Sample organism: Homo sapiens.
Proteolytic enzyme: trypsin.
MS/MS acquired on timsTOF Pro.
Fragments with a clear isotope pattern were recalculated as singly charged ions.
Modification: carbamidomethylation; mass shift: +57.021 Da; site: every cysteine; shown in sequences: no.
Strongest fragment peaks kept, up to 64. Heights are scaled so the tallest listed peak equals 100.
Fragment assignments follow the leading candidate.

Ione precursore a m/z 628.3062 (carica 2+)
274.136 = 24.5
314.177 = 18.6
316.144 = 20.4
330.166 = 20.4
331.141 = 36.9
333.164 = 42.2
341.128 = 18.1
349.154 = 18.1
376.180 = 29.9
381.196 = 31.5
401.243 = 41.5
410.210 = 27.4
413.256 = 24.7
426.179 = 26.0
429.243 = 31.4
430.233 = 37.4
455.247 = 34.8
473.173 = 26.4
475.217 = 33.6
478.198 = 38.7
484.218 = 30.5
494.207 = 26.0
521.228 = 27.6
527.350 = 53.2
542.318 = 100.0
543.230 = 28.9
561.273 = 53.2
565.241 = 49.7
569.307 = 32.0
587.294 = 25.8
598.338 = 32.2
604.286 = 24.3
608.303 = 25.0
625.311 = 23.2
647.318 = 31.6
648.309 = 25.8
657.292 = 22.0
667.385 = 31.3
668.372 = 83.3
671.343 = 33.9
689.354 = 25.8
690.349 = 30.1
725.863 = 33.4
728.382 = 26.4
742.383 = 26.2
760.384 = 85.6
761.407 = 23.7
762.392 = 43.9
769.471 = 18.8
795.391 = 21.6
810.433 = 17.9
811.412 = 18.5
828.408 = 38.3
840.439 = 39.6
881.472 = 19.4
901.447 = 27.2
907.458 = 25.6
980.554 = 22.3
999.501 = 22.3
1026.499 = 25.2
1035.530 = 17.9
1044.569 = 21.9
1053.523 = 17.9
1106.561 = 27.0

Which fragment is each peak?
349.15 y3, 330.17 b3, 542.32 b5, 689.35 b6, 760.38 b7, 907.46 b8, 1035.53 b9, 1106.56 b10, 671.34 b6-H2O, 742.38 b7-H2O, 494.21 int M[Oxidation]AFQ

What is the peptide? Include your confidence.
ITDVIM[Oxidation]AFQAM
Conf.: confident